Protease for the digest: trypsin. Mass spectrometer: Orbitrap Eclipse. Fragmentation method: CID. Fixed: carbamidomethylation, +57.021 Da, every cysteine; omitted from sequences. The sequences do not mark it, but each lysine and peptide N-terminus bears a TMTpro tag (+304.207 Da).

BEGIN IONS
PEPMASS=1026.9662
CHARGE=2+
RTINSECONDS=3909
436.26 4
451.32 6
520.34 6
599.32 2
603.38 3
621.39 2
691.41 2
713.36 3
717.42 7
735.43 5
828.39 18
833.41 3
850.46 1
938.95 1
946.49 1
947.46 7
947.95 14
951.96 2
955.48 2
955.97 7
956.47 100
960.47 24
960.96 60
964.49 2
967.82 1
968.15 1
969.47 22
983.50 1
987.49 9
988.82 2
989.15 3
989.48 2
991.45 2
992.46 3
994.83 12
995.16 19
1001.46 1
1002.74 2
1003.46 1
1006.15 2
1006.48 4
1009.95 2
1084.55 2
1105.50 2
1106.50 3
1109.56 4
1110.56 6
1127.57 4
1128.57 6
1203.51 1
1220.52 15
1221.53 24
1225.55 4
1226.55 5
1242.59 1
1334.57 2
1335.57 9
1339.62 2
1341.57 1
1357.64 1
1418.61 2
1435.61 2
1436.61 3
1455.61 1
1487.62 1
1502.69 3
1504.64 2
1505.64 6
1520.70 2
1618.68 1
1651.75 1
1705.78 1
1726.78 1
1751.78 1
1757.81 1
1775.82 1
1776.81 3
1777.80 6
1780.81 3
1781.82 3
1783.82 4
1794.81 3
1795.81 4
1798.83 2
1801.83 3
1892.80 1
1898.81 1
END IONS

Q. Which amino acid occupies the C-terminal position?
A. Lysine (K)

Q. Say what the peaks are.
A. 451.32 y1 +K, 833.41 y4 +NTS(+79.97), 1225.55 y7 +YND, 436.26 b1 +M, 599.32 b2 +Y, 713.36 b3 +N, 828.39 b4 +D, 991.45 b5 +Y, 1105.50 b6 +N, 1220.52 b7 +D, 1334.57 b8 +N, 1435.61 b9 +T, 520.34 y2-H3PO4, 621.39 y3-H3PO4, 735.43 y4-H3PO4, 850.46 y5-H3PO4, 1127.57 y7-H3PO4, 1242.59 y8-H3PO4, 1436.61 y9-H2O, 1203.51 b7-NH3, 1504.64 b10-H3PO4, 1128.57 y7-H3PO4 13C

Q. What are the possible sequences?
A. MYNDYNDNTS(+79.97)K, secure, 98%

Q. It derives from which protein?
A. Uncharacterized protein (PF3D7_1445700, Q8IL16), residues 174 to 184.

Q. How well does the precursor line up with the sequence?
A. Error +1.1 ppm vs. calculated m/z 1026.9651.